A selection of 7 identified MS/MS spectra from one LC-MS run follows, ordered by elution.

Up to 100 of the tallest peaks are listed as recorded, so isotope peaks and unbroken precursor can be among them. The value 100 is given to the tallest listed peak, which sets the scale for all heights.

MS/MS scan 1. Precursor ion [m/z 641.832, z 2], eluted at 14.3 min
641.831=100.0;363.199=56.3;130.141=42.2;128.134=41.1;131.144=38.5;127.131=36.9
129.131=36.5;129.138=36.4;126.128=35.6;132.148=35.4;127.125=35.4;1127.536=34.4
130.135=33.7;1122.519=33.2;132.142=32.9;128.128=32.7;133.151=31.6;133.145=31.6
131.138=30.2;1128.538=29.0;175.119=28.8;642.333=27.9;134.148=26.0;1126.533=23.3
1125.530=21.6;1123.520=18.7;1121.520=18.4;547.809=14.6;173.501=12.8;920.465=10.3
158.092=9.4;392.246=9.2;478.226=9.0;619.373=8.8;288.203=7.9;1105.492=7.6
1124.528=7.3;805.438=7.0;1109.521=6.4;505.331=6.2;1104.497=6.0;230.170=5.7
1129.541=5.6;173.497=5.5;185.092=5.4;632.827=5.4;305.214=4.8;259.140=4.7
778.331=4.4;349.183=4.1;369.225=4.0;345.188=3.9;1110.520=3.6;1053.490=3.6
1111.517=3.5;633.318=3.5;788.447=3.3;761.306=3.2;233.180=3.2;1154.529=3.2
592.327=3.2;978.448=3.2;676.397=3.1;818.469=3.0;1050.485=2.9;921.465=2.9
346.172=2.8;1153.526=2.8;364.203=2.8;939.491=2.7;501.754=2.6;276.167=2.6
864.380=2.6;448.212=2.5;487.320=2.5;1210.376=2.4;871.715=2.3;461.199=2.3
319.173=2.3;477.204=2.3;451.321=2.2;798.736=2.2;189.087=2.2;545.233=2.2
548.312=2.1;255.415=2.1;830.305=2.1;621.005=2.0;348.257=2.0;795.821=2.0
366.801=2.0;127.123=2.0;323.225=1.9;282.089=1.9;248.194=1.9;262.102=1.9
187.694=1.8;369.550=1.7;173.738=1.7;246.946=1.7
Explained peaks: y1 +R 175.119; y2 +T 276.167; y3 +S 363.199; y4 +D 478.226; y7 +NGE 778.331; b1 +[TMTpro]-S 392.246; b2 +L 505.331; b3 +N 619.373; b4 +G 676.397; b5 +E 805.438; b6 +D 920.465; y1-NH3 158.092; y2-NH3 259.140; y3-H2O 345.188; y3-NH3 346.172; y4-NH3 461.199; y7-NH3 761.306; b2-H2O 487.320; parent-H2O²⁺ 632.827; parent-NH3²⁺ 633.318; parent²⁺ 641.831; intact tag 305.214; reporter ion 126.128; reporter ion 127.123; reporter ion 127.125; reporter ion 127.131; reporter ion 128.128; reporter ion 128.134; reporter ion 129.131; reporter ion 129.138; reporter ion 130.135; reporter ion 130.141; reporter ion 131.138; reporter ion 131.144; reporter ion 132.142; reporter ion 132.148; reporter ion 133.145; reporter ion 133.151; reporter ion 134.148; y3+i 364.203; parent²⁺+i 642.333; b6+i 921.465
Putative peptide: [TMTpro]-SLNGEDSTR
Estimated probability: 0.99
Intensity explained: 71%
Cleavages seen: 8 of 8
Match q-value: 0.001
Neutral mass: 1281.649 Da

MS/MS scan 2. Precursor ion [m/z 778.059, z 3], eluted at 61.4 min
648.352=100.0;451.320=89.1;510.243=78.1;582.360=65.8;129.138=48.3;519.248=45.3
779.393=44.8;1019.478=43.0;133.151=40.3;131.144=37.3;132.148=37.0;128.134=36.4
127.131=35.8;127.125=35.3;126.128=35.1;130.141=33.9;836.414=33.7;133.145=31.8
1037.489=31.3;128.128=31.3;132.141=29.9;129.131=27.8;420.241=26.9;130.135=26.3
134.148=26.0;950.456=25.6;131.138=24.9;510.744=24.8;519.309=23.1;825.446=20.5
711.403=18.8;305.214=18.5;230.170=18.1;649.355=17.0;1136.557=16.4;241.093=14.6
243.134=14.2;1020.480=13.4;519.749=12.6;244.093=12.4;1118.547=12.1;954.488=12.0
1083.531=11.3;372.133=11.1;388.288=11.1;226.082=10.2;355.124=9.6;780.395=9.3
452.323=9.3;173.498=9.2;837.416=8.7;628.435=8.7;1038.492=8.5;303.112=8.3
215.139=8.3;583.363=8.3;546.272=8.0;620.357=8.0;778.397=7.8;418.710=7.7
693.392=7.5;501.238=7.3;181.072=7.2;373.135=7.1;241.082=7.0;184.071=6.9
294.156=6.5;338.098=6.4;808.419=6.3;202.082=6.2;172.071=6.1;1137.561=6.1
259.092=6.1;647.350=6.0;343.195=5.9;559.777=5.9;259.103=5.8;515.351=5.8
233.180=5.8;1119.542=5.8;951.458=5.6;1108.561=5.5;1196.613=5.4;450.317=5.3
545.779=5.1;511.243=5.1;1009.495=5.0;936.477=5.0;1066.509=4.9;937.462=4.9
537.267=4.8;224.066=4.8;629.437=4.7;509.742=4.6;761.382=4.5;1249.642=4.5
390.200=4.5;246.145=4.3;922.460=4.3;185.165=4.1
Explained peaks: y1 +K[TMTpro] 451.320; y2 +M 582.360; y3 +E 711.403; y4 +N 825.446; y5 +E 954.488; y6 +E 1083.531; y7 +I 1196.613; b1 +[TMTpro]-D 420.241; b2 +V 519.309; b3 +E 648.352; b5 +MG 836.414; b6 +N 950.456; b7 +S 1037.489; b8 +V 1136.557; b9 +I 1249.642; y3-H2O 693.392; y4-NH3 808.419; y5-H2O 936.477; y5-NH3 937.462; y6-NH3 1066.509; b4-H2O 761.382; b7-H2O 1019.478; b8-H2O 1118.547; a3 620.357; a6 922.460; a7 1009.495; a8 1108.561; internal GN 172.071; internal NS-H2O 184.071; internal NS 202.082; internal IE-CO 215.139; internal EN-H2O 226.082; internal EE-H2O 241.082; internal GNS-H2O 241.093; internal IE 243.134; internal EN 244.093; internal EE 259.092; internal GNS 259.103; internal MGN 303.112; internal EEN-H2O 355.124; internal EEN 373.135; intact tag 305.214; reporter ion 126.128; reporter ion 127.125; reporter ion 127.131; reporter ion 128.128; reporter ion 128.134; reporter ion 129.131; reporter ion 129.138; reporter ion 130.135; reporter ion 130.141; reporter ion 131.138; reporter ion 131.144; reporter ion 132.141; reporter ion 132.148; reporter ion 133.145; reporter ion 133.151; reporter ion 134.148; y1+i 452.323; y2+i 583.363; b3+i 649.355; b5+i 837.416; b6+i 951.458; b7-H2O+i 1020.480; b7+i 1038.492; b8-H2O+i 1119.542; b8+i 1137.561
Putative peptide: [TMTpro]-DVEMGNSVIEENEMK[TMTpro]
Estimated probability: 0.99
Intensity explained: 77%
Cleavages seen: 13 of 14
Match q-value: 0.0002
Neutral mass: 2331.155 Da

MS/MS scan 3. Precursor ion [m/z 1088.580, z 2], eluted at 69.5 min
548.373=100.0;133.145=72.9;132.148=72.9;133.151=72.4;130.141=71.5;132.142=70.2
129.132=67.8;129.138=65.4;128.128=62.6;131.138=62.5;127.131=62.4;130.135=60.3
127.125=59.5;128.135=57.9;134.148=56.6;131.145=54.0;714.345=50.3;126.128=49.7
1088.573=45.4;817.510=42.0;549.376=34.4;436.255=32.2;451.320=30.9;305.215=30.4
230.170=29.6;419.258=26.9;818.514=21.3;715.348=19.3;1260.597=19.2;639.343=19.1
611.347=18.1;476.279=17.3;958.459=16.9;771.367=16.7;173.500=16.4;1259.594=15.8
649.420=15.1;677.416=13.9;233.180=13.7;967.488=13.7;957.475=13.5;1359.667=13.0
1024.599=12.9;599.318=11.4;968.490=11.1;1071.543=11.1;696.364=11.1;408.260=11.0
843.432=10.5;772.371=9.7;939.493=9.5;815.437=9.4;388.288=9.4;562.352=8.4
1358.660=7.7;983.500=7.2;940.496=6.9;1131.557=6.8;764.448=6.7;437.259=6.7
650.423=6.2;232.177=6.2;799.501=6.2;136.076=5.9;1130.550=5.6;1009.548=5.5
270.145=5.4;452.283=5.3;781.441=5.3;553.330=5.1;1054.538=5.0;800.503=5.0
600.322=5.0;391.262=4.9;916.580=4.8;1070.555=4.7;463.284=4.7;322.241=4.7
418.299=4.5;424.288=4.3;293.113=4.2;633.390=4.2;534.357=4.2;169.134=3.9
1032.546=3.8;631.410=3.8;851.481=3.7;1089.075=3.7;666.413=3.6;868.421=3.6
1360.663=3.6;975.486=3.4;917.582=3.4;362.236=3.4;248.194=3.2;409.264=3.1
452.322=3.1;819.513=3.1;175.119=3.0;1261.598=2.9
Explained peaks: y1 +K[TMTpro] 451.320; y3 +PE 677.416; y4 +S 764.448; y5 +S 851.481; y7 +SA 1009.548; b1 +[TMTpro]-F 452.283; b2 +T 553.330; b3 +I 666.413; b4 +D 781.441; b6 +SD 983.500; b7 +A 1054.538; y2-H2O 562.352; a1 424.288; intact tag 305.215; reporter ion 126.128; reporter ion 127.125; reporter ion 127.131; reporter ion 128.128; reporter ion 128.135; reporter ion 129.132; reporter ion 129.138; reporter ion 130.135; reporter ion 130.141; reporter ion 131.138; reporter ion 131.145; reporter ion 132.142; reporter ion 132.148; reporter ion 133.145; reporter ion 133.151; reporter ion 134.148; y1+i 452.322
Putative peptide: [TMTpro]-FTIDSDAISASSPEK[TMTpro]
Estimated probability: 0.90
Intensity explained: 57%
Cleavages seen: 11 of 14
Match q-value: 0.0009
Neutral mass: 2175.145 Da

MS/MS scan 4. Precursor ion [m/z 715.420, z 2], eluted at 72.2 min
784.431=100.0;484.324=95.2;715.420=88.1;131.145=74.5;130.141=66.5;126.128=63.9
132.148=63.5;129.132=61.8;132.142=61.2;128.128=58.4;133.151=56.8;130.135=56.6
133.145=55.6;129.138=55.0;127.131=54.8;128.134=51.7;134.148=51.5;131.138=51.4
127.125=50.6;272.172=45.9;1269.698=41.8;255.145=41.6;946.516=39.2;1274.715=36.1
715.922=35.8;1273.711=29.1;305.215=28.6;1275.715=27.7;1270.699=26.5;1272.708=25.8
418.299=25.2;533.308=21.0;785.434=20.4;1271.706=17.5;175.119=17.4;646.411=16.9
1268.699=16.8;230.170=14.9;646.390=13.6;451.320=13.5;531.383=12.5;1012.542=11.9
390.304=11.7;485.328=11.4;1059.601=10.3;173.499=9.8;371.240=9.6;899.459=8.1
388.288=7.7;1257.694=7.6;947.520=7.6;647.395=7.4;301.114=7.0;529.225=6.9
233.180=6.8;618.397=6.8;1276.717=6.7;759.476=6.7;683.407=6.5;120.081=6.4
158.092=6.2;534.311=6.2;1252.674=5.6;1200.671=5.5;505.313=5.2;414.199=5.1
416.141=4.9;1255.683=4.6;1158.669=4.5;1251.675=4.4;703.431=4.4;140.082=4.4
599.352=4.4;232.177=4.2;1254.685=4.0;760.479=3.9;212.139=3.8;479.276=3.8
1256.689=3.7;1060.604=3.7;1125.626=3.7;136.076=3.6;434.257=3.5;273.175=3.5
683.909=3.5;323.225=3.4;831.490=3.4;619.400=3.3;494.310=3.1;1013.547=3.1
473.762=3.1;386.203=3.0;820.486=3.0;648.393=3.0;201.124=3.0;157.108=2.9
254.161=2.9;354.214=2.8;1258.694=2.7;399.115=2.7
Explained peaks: y1 +R 175.119; y2 +P 272.172; y3 +V 371.240; y4 +L 484.324; y5 +D 599.352; y7 +GQ 784.431; y8 +D 899.459; y9 +L 1012.542; b1 +[TMTpro]-L 418.299; b2 +L 531.383; b3 +D 646.411; b4 +G 703.431; b5 +Q 831.490; b6 +D 946.516; b7 +L 1059.601; b8 +V 1158.669; y1-H2O 157.108; y1-NH3 158.092; y2-H2O 254.161; y2-NH3 255.145; y3-NH3 354.214; a1 390.304; parent²⁺ 715.420; internal DGQ 301.114; internal LDGQ 414.199; internal DGQD 416.141; intact tag 305.215; reporter ion 126.128; reporter ion 127.125; reporter ion 127.131; reporter ion 128.128; reporter ion 128.134; reporter ion 129.132; reporter ion 129.138; reporter ion 130.135; reporter ion 130.141; reporter ion 131.138; reporter ion 131.145; reporter ion 132.142; reporter ion 132.148; reporter ion 133.145; reporter ion 133.151; reporter ion 134.148; y2+i 273.175; y4+i 485.328; parent²⁺+i 715.922; y7+i 785.434; b6+i 947.520; y9+i 1013.547; b7+i 1060.604
Putative peptide: [TMTpro]-LLDGQDLVPR
Estimated probability: 0.99
Intensity explained: 78%
Cleavages seen: 9 of 9
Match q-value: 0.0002
Neutral mass: 1428.825 Da

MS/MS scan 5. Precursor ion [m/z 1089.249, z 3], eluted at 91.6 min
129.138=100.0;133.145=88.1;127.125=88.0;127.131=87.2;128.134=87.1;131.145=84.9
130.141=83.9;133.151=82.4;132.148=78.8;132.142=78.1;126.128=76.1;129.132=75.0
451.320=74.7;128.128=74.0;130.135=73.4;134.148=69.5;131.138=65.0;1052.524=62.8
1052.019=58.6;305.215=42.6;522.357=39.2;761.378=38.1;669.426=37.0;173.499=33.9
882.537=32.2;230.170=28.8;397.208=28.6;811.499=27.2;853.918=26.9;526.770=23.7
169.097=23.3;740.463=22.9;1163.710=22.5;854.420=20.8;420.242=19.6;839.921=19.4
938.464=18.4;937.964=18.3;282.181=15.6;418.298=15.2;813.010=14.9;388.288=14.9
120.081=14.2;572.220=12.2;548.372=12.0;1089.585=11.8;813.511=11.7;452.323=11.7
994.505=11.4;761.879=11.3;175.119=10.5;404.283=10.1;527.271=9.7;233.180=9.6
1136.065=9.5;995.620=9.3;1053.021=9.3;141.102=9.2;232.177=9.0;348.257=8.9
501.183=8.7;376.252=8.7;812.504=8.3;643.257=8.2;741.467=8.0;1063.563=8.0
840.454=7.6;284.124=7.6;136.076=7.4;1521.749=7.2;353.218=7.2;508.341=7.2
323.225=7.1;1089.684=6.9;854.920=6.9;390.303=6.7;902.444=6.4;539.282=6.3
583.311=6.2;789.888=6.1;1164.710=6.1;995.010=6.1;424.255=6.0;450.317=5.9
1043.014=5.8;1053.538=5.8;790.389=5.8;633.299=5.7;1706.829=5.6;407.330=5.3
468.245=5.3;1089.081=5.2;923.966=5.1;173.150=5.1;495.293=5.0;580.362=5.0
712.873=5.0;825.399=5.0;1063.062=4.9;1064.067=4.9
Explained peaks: y1 +K[TMTpro] 451.320; y2 +A 522.357; y3 +F 669.426; y4 +A 740.463; y5 +A 811.499; y6 +A 882.537; y7 +I 995.620; y9 +PA 1163.710; b1 +[TMTpro]-D 420.242; b4 +YTR 840.454; b6²⁺ +PD 526.770; b11 1521.749; b11²⁺ 761.378; b12²⁺ +G 789.888; b13 +Q 1706.829; b13²⁺ 853.918; b14²⁺ +P 902.444; b15²⁺ +A 937.964; b16²⁺ +L 994.505; b17²⁺ +D 1052.019; b19²⁺ +PA 1136.065; b17-H2O²⁺ 1043.014; internal PA-CO 141.102; internal PA 169.097; internal PAL 282.181; internal DPA 284.124; internal PAIA 353.218; internal PALD 397.208; internal PAIAA 424.255; internal PAIAAA 495.293; immonium F 120.081; immonium Y 136.076; intact tag 305.215; reporter ion 126.128; reporter ion 127.125; reporter ion 127.131; reporter ion 128.128; reporter ion 128.134; reporter ion 129.132; reporter ion 129.138; reporter ion 130.135; reporter ion 130.141; reporter ion 131.138; reporter ion 131.145; reporter ion 132.142; reporter ion 132.148; reporter ion 133.145; reporter ion 133.151; reporter ion 134.148; y1+i 452.323; b6²⁺+i 527.271; y4+i 741.467; b11²⁺+i 761.879; b12²⁺+i 790.389; y5+i 812.504; b13²⁺+i 854.420; b13²⁺+2i 854.920; b15²⁺+i 938.464; b16²⁺+i 995.010; b17²⁺+i 1052.524; b17²⁺+2i 1053.021; y9+i 1164.710
Putative peptide: [TMTpro]-DYTRPDLPSGDGQPALDPAIAAAFAK[TMTpro]
Estimated probability: 0.99
Intensity explained: 85%
Cleavages seen: 17 of 25
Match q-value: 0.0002
Neutral mass: 3264.725 Da

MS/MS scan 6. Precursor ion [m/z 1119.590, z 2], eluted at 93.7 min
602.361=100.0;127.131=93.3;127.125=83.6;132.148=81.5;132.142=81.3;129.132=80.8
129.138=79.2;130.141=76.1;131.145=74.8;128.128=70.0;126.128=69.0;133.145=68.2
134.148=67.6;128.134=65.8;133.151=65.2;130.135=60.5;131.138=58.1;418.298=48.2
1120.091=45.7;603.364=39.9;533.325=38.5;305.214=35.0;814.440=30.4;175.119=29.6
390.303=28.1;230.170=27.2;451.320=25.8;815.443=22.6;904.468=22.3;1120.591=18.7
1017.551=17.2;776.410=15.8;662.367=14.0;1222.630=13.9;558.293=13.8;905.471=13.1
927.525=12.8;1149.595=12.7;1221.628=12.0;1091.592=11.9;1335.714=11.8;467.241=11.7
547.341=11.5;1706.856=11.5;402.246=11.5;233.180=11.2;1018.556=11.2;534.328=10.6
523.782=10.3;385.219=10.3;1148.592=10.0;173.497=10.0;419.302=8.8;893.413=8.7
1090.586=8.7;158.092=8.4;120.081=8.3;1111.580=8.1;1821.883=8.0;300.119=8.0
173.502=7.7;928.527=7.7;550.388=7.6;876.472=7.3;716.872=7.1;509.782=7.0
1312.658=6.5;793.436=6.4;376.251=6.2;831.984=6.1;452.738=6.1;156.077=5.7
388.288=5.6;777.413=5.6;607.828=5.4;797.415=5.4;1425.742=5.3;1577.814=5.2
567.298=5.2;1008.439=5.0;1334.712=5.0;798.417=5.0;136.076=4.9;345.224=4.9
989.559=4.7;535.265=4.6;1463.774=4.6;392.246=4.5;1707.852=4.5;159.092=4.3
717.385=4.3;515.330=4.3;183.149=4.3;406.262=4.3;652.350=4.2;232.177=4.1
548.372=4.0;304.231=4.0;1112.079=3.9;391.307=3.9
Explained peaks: y1 +R 175.119; y3 +GL 345.224; y4 +G 402.246; y5 +I 515.330; y6 +S 602.361; y7 +D 717.385; y8 +P 814.440; y9 +L 927.525; y10 +Y 1090.586; y11 +M 1221.628; y12 +L 1334.712; b1 +[TMTpro]-I 418.298; b2 +D 533.325; b3 +E 662.367; b4 +N 776.410; b5 +Q 904.468; b6 +L 1017.551; b7 +M 1148.592; y1-NH3 158.092; y4-NH3 385.219; y8-NH3 797.415; a1 390.303; a5 876.472; a6 989.559; a7 1120.591; internal PDS 300.119; immonium Y 136.076; intact tag 305.214; reporter ion 126.128; reporter ion 127.125; reporter ion 127.131; reporter ion 128.128; reporter ion 128.134; reporter ion 129.132; reporter ion 129.138; reporter ion 130.135; reporter ion 130.141; reporter ion 131.138; reporter ion 131.145; reporter ion 132.142; reporter ion 132.148; reporter ion 133.145; reporter ion 133.151; reporter ion 134.148; a1+i 391.307; b1+i 419.302; b2+i 534.328; y6+i 603.364; b4+i 777.413; y8-NH3+i 798.417; y8+i 815.443; b5+i 905.471; y9+i 928.527; b6+i 1018.556; b7+i 1149.595; y11+i 1222.630
Putative peptide: [TMTpro]-IDENQLMYLPDSIGGLR
Estimated probability: 0.99
Intensity explained: 83%
Cleavages seen: 15 of 16
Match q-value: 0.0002
Neutral mass: 2237.165 Da

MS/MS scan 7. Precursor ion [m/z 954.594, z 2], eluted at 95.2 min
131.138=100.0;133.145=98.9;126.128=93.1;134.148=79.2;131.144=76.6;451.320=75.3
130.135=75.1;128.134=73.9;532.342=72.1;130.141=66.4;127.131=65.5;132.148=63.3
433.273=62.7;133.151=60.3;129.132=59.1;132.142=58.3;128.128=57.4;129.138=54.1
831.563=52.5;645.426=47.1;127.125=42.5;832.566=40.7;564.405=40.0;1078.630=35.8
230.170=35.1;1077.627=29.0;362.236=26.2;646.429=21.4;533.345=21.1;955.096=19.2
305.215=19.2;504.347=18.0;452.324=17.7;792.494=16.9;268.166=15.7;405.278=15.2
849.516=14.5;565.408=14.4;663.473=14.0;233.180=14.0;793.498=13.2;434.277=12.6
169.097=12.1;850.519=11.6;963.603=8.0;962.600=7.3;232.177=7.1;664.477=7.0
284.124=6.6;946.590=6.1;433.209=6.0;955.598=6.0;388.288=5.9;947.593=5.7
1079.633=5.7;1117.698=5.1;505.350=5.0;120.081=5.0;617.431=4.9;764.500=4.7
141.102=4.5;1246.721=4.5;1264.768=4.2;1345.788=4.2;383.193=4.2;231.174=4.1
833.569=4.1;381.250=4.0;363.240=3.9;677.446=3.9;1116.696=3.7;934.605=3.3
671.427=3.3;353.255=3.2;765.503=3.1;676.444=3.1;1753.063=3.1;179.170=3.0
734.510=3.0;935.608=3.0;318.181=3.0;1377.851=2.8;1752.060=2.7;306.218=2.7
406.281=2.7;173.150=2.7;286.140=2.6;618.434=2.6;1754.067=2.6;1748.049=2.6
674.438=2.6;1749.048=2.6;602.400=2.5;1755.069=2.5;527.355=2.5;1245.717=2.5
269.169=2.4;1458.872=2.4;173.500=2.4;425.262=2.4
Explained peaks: y1 +K[TMTpro] 451.320; y2 +I 564.405; y3 +V 663.473; y4 +A 734.510; y5 +P 831.563; y6 +D 946.590; y8 +GL 1116.696; b1 +[TMTpro]-G 362.236; b2 +A 433.273; b3 +V 532.342; b4 +L 645.426; b5 +F 792.494; b6 +G 849.516; b7 +L 962.600; b8 +D 1077.627; b10 +PA 1245.717; a2 405.278; a3 504.347; a4 617.431; a5 764.500; a7 934.605; internal PA-CO 141.102; internal PA 169.097; internal PAV 268.166; internal DPA 284.124; internal GLD 286.140; internal LFG 318.181; internal PAVI 381.250; internal GLDP 383.193; internal FGLD 433.209; immonium F 120.081; intact tag 305.215; reporter ion 126.128; reporter ion 127.125; reporter ion 127.131; reporter ion 128.128; reporter ion 128.134; reporter ion 129.132; reporter ion 129.138; reporter ion 130.135; reporter ion 130.141; reporter ion 131.138; reporter ion 131.144; reporter ion 132.142; reporter ion 132.148; reporter ion 133.145; reporter ion 133.151; reporter ion 134.148; internal PAV+i 269.169; intact tag+i 306.218; b1+i 363.240; a2+i 406.281; b2+i 434.277; y1+i 452.324; a3+i 505.350; b3+i 533.345; y2+i 565.408; a4+i 618.434; b4+i 646.429; y3+i 664.477; a5+i 765.503; b5+i 793.498; y5+i 832.566; y5+2i 833.569; b6+i 850.519; a7+i 935.608; y6+i 947.593; b7+i 963.603; b8+i 1078.630; b8+2i 1079.633; y8+i 1117.698
Putative peptide: [TMTpro]-GAVLFGLDPAVIK[TMTpro]
Estimated probability: 0.99
Intensity explained: 93%
Cleavages seen: 12 of 12
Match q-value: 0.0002
Neutral mass: 1907.173 Da

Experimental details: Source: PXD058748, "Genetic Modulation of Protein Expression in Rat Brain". The origin of the sample is Rattus norvegicus. Conditions of this sample: material: whole brain. Enzymatic digestion was performed using trypsin. Peptides were fragmented with HCD and the spectra were recorded on Orbitrap Fusion.